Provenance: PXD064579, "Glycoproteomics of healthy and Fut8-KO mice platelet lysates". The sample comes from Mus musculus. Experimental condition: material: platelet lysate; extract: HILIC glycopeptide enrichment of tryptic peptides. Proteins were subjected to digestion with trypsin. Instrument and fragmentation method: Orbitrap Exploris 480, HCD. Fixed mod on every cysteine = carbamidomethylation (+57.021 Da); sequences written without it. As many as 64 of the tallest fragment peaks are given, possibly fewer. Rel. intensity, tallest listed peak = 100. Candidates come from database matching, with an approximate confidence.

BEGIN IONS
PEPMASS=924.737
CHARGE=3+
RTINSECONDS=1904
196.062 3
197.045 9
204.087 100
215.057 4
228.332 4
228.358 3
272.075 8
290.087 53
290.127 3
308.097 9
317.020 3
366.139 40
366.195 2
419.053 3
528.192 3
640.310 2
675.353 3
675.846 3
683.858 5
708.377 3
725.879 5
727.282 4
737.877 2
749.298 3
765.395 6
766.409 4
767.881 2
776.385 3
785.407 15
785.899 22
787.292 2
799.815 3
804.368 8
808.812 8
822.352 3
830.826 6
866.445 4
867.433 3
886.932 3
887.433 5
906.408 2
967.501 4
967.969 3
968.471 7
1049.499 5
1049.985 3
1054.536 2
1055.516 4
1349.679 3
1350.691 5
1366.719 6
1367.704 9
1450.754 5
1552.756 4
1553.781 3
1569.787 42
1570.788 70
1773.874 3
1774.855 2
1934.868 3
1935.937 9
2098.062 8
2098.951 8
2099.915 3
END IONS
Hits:
* VVNSTTGPGEHLR, glycosylated (about 1403 Da of glycan, composition uncertain), taking the precursor as the M+2 isotope peak (confidence 0.90)
Peak assignments:
204.087: ox HexNAc
366.139: ox HexHexNAc
528.192: ox Hex2HexNAc
640.310: Y2+Fuc+++
683.858: Y0++
708.377: y6+
765.395: y7+
785.407: Y1++
866.445: y8+
886.932: Y2++
887.433: Y2++ M+1
967.501: y9+
967.969: Y3++
1054.536: y10+
1366.719: Y0+
1569.787: Y1+
1570.788: Y1+ M+1